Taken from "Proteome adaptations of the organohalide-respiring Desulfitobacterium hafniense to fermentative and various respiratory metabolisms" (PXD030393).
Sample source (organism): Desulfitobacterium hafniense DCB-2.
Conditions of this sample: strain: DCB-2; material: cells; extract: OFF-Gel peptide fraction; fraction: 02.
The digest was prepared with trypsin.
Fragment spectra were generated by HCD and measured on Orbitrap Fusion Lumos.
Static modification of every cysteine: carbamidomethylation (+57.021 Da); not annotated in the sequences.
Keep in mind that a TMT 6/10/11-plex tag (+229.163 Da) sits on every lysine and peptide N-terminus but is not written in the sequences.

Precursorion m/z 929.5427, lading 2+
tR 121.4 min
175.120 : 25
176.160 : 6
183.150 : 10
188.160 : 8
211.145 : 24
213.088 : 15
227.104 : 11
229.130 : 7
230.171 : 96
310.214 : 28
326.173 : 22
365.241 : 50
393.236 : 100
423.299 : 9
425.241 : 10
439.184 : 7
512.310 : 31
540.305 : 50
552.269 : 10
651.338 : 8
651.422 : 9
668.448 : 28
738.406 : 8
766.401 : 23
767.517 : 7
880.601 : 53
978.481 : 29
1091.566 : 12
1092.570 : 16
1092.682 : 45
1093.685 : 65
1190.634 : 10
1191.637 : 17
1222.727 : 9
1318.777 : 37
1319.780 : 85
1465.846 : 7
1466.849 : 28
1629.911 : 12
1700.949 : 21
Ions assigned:
393.236	b1
230.171	cleaved tag
880.601	y8
540.305	b2
365.241	a1
1092.682	y10
1318.777	y12
512.310	a2
978.481	b6
668.448	y6
310.214	int(LVP)
175.120	y1
211.145	int(PL)
766.401	b4
326.173	int(PDL)
1092.570	b7 M+1
213.088	int(PD)
1091.566	b7
227.104	int(PE)
425.241	int(PDLV)
1190.634	b8
183.150	int(PL-CO)
552.269	int(PEPDL)
423.299	int(LVPL)
651.422	y6-NH3
651.338	int(PEPDLV)
738.406	a4
767.517	y7
439.184	int(PEPD)
1465.846	y13
229.130	y2-NH3
Proposed peptides:
1) YFPEPDLVPLVIAR | 99%
Formula: C87[13C]4H141N18[15N]O22 | Monoisotopic mass: 1857.0603 Da | Precursor error: +5.7 ppm | Share of listed intensity explained: 76% | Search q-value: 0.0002 | Source protein: Aspartyl/glutamyl-tRNA(Asn/Gln) amidotransferase subunit B (gatB, B8FP47) | Organism: Desulfitobacterium hafniense | Measured neutral mass: 1857.071 Da